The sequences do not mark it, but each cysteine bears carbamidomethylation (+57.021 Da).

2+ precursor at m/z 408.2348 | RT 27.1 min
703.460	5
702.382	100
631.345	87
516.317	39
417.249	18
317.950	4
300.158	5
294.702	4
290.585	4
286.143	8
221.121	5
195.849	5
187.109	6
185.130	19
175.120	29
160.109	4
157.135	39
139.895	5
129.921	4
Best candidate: IADVIER
Assignment confidence: toss-up, 60%
Competing matches: LADLVER [long shot, 35%]
Different peptides fit this precursor.
Neutral mass: 814.455 Da
Marked peaks for the first candidate:
157.135 → a2
175.120 → y1
185.130 → b2
286.143 → ADV internal
300.158 → b3
417.249 → y3
516.317 → y4
631.345 → y5
702.382 → y6

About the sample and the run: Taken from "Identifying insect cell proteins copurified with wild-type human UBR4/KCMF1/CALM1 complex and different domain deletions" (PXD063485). The biological material was derived from Trichoplusia ni. The protease used was trypsin. Precursors were fragmented using HCD; instrument: Orbitrap Exploris 480.